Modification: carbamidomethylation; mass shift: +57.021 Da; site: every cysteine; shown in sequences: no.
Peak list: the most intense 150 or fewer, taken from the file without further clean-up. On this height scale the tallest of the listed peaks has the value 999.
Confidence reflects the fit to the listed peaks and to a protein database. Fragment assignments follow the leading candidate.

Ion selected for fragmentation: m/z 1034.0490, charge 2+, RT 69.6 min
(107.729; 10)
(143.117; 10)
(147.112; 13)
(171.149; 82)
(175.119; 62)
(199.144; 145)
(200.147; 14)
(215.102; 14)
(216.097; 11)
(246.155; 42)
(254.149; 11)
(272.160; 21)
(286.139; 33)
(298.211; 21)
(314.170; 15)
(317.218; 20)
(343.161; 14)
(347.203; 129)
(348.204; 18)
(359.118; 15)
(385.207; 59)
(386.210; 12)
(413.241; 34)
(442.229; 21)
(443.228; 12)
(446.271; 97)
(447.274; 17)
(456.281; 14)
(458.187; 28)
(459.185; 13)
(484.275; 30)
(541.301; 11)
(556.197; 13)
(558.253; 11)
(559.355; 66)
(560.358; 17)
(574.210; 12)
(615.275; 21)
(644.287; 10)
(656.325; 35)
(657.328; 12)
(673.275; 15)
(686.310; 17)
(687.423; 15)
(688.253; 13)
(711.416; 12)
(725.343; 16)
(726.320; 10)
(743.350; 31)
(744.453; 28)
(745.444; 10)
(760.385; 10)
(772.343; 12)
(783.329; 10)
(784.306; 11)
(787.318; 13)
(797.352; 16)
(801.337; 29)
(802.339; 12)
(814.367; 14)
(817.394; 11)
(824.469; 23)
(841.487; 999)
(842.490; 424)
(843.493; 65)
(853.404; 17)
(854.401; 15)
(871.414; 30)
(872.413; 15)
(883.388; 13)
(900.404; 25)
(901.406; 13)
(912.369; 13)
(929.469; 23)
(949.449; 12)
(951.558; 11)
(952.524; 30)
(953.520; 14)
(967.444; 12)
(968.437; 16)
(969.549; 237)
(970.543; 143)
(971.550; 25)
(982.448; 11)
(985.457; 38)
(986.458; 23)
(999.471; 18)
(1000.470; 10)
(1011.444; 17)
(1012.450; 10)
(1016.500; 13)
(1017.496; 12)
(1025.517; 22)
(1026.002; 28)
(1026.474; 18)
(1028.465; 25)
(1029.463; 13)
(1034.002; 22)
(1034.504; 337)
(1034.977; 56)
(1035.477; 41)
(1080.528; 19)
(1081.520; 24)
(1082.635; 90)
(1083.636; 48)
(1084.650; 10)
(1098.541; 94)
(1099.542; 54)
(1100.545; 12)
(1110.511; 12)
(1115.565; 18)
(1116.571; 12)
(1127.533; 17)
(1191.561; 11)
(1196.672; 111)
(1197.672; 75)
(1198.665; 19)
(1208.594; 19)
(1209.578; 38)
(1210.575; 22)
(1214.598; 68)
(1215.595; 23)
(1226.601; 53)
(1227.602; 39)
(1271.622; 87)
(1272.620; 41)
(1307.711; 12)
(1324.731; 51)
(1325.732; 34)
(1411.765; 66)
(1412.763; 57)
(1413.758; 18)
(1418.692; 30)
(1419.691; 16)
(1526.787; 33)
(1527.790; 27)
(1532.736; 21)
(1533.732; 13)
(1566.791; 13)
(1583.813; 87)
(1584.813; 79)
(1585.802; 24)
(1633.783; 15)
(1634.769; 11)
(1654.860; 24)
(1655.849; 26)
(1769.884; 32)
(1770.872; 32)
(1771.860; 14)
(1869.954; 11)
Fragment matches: 841.49: y8+ | 842.49: y8+ isotope | 969.55: y9+ | 199.14: b2+ | 347.20: y3+ | 1196.67: y11+ | 446.27: y4+ | 1098.54: b11+ | 1082.64: y10+ | 1583.81: y15+ | 171.15: a2+ | 1584.81: y15+ isotope | 1197.67: y11+ isotope | 559.36: y5+ | 1411.77: y13+ | 843.49: y8+ 2nd isotope | 175.12: y1+ | 385.21: internal-VVDA | 1412.76: y13+ isotope | 1099.54: b11+ isotope | 1226.60: b12+ | 1324.73: y12+ | 1083.64: y10+ isotope | 246.16: y2+ | 1227.60: b12+ isotope | 985.46: b10+ | 1209.58: b12-NH3+ | 656.33: b7+ | 413.24: b4+ | 1325.73: y12+ isotope | 1526.79: y14+ | 286.14: internal-VDA | 1769.88: y17+ | 743.35: b8+ | 484.28: b5+ | 952.52: y9-NH3+ | 871.41: b9+ | 1527.79: y14+ isotope | 1655.85: y16+ isotope | 1654.86: y16+ | 1081.52: b11-NH3+ | 1585.80: y15+ 2nd isotope | 986.46: b10+ isotope | 824.47: y8-NH3+ | 1210.58: b12-NH3+ isotope | 298.21: b3+ | 272.16: internal-VTA | 1198.67: y11+ 2nd isotope | 1080.53: b11-H2O+ | 1208.59: b12-H2O+ | 348.20: y3+ isotope | 1413.76: y13+ 2nd isotope | 853.40: b9-H2O+ | 560.36: y5+ isotope | 447.27: y4+ isotope | 968.44: b10-NH3+ | 725.34: b8-H2O+ | 359.12: internal-DAGD | 872.41: b9+ isotope | 314.17: internal-VVD | 854.40: b9-H2O+ isotope | 343.16: internal-VDAG | 953.52: y9-NH3+ isotope | 215.10: internal-VD | 456.28: a5+ | 200.15: b2+ isotope | 1566.79: y15-NH3+ | 967.44: b10-H2O+ | 1100.55: b11+ 2nd isotope | 443.23: internal-SQNL | 386.21: internal-VVDA isotope | 1307.71: y12-NH3+ | 657.33: b7+ isotope | 254.15: internal-VTA-H2O | 541.30: b6+ | 216.10: internal-SQ
Sequence: VVVDAGDSQNLQPGQIVTAR - near certain
PTMs: none
Molecular formula: C87H147N27O31
Error: +3.8 ppm
Backbone bonds with an ion: 16 of 19
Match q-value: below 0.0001
Protein: DNA-directed RNA polymerase subunit beta' (rpoC, A0A139L2T7)
Precursor neutral mass: 2066.083 Da
Residues whose order the peaks leave open: P13-Q15

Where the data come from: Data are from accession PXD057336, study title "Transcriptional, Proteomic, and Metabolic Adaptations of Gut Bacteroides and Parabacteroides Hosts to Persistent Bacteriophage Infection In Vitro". The protein sample was treated with trypsin for digestion. Mass spectrometer: Orbitrap Exploris 480. Fragmentation method: HCD.